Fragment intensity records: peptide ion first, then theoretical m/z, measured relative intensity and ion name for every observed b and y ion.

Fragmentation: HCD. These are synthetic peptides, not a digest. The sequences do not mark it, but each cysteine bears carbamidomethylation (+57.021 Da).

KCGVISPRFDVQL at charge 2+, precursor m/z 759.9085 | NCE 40
132.1019,1470(y1) 260.1605,1176(y2) 289.1329,10000(b2) 346.1544,882(b3) 445.2228,1176(b4)
558.3068,882(b5) 580.7977,1470(b10(2+)) 645.3389,588(b6) 742.3916,294(b7) 777.4254,588(y6)
874.4781,3823(y7) 961.5101,7351(y8) 1074.5942,6174(y9) 1160.5881,2059(b10) 1173.6626,1176(y10)
1230.6841,5585(y11) 1390.7147,882(y12)

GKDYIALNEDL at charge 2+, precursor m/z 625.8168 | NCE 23
132.1019,3201(y1) 186.1237,1100(b2) 247.1288,5000(y2) 301.1506,1000(b3) 376.1714,1600(y3)
438.2347,200(b8(2+)) 464.2140,2000(b4) 490.2144,6001(y4) 502.7560,700(b9(2+)) 560.2695,3000(b10(2+))
577.2980,10000(b5) 603.2985,3799(y5) 648.3351,4500(b6) 674.3356,5698(y6) 761.4192,7100(b7)
787.4196,900(y7) 875.4622,1600(b8) 1004.5048,2900(b9) 1065.5099,200(y9) 1119.5317,2800(b10)

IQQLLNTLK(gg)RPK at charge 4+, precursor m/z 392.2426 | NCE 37
147.1128,3201(y1) 242.1499,9399(b2) 244.1656,2000(y2) 321.7059,300(y4(2+)) 370.2085,10000(b3)
378.2480,1400(y5(2+)) 400.2667,3701(y3) 428.7718,1700(y6(2+)) 483.2926,2100(b4) 485.7932,1000(y7(2+))
596.3766,300(b5) 642.4045,5698(y4) 755.4886,3101(y5) 856.5363,900(y6) 970.5792,300(y7)

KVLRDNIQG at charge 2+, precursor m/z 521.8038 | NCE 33
204.0979,4062(y2) 228.1707,937(b2) 363.7165,2500(b6(2+)) 420.2585,3749(b7(2+)) 484.2878,3124(b8(2+))
702.3529,1250(y6) 726.4257,8124(b6) 815.4370,10000(y7) 839.5098,9062(b7) 914.5054,7185(y8)

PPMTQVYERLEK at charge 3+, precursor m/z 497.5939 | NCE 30
147.1128,1600(y1) 273.1739,600(y4(2+)) 276.1554,200(y2) 419.2269,600(y6(2+)) 427.2010,600(b4)
532.7904,600(y8(2+)) 545.3406,300(y4) 551.7711,800(b9(2+)) 555.2595,2200(b5) 583.3142,2400(y9(2+))
608.3132,200(b10(2+)) 648.8345,2400(y10(2+)) 654.3279,1400(b6) 672.8345,2500(b11(2+)) 674.3832,1700(y5)
697.3608,10000(y11(2+)) 837.4465,4099(y6) 936.5149,1500(y7) 1064.5735,700(y8) 1165.6212,1000(y9)

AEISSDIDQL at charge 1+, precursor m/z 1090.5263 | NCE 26
201.0870,1100(b2) 260.1605,1100(y2) 314.1711,2400(b3) 375.1874,1500(y3) 401.2031,1899(b4)
603.2620,10000(b6) 690.3304,1100(y6) 716.3461,4800(b7) 777.3625,1300(y7) 831.3730,4399(b8)
890.4465,1400(y8) 959.4316,3201(b9)

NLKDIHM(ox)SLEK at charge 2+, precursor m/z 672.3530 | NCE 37
147.1128,10000(y1) 228.1343,4844(b2) 276.1554,6094(y2) 356.2292,1250(b3) 361.2032,2500(b6(2+))
389.2395,2969(y3) 434.7209,2031(b7(2+)) 437.2286,2031(y7(2+)) 471.2562,7500(b4) 476.2715,7500(y4)
478.2369,2656(b8(2+)) 494.7420,938(y8(2+)) 558.7896,5938(y9(2+)) 584.3402,2812(b5) 599.3002,781(b10(2+))
615.3315,938(y10(2+)) 623.3069,5625(y5) 721.3992,2500(b6) 760.3658,5781(y6) 873.4499,3906(y7)
955.4666,625(b8) 988.4768,7031(y8) 1116.5718,4844(y9)

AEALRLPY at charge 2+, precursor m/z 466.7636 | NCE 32
201.0870,3201(b2) 272.1241,500(b3) 279.1339,2400(y2) 392.2180,300(y3) 541.3093,1300(b5)
548.3191,1200(y4) 654.3933,900(b6) 661.4032,1899(y5) 732.4403,10000(y6) 861.4828,800(y7)

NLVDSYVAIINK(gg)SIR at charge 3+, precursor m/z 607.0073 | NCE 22
175.1190,300(y1) 228.1343,2900(b2) 327.2027,1400(b3) 375.2350,400(y3) 422.7536,400(y6(2+))
479.2956,300(y7(2+)) 514.8142,200(y8(2+)) 564.3484,200(y9(2+)) 645.8801,400(y10(2+)) 689.3961,600(y11(2+))
731.4158,800(y5) 746.9095,4099(y12(2+)) 791.3934,200(b7) 796.4437,10000(y13(2+)) 844.4999,1000(y6)
852.9858,300(y14(2+)) 957.5840,700(y7) 975.5146,200(b9) 1028.6211,1000(y8) 1127.6896,300(y9)

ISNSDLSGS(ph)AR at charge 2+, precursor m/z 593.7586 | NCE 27
175.1190,2100(y1) 201.1234,6802(b2) 246.1561,3799(y2) 315.1663,2100(b3) 402.1983,1500(b4)
470.1759,2600(y4) 493.7006,1500(y9(2+)) 517.2253,4199(b5) 537.2166,1100(y10(2+)) 557.2079,10000(y5)
630.3093,1000(b6) 670.2920,6602(y6) 774.3629,6401(b8) 785.3189,6401(y7) 872.3510,7998(y8)
986.3939,6802(y9) 1073.4259,8799(y10)